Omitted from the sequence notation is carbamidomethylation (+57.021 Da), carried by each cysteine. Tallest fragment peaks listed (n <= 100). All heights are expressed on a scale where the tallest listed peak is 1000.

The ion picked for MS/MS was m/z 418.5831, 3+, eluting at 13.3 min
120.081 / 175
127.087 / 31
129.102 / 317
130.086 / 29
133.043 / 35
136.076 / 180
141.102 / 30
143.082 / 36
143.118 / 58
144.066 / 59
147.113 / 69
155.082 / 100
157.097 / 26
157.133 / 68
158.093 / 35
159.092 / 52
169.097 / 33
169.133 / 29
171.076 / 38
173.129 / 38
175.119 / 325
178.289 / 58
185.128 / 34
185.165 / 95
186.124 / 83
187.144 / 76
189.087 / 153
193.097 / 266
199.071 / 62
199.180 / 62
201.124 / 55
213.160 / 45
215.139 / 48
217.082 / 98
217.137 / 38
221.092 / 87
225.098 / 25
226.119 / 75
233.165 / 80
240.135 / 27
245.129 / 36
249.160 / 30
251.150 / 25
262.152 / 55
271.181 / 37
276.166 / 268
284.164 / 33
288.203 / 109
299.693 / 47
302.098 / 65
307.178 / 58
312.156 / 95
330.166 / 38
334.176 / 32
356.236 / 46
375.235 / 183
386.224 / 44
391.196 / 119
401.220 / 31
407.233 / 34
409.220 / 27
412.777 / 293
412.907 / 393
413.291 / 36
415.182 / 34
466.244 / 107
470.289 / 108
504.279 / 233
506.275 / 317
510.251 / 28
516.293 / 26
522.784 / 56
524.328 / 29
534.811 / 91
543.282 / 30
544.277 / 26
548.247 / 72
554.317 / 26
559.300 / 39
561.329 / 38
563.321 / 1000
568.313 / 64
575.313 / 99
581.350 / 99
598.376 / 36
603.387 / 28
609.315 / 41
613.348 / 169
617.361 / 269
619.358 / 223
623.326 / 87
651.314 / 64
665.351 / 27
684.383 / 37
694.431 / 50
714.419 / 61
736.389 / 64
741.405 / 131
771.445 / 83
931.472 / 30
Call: KGEDILGPLRR (confident, 99%)
Modified residues: none
Monoisotopic mass: 1252.7252 Da
Precursor mass error: +1.8 ppm
Bonds covered: 8 of 10
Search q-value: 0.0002
From protein: Methionine--tRNA ligase, cytoplasmic (Mars1, Q68FL6)
Peak labels:
158.093 y1-NH3
169.097 b2-NH3
175.119 y1
186.124 b2
271.181 y4 2+
299.693 y5 2+
302.098 int. GED
356.236 y6 2+
412.777 y7 2+
412.907 parent-NH3 3+
415.182 int. GEDI
470.289 y8 2+
524.328 y4-NH3
534.811 y9 2+
543.282 b5
554.317 y10-H2O 2+
563.321 y10 2+
581.350 y5-NH3
598.376 y5
694.431 y6-NH3
Further peaks fit a co-eluting peptide: DTLMISR (2+, m/z 418.22): b2 217.082, y2 262.152, b3 330.166, y3 375.235, y4 506.275, y5 619.358

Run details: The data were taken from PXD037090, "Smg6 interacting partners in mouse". The sample material stems from Mus musculus. Sample details: material: chromatoid body from testis; genotype: control (Smg6 floxed, Ngn3-Cre negative); extract: DDX4 immunoprecipitation (chromatoid body isolation). Peptides were produced with trypsin as the protease. Which instrument and fragmentation? LTQ Orbitrap Elite and HCD.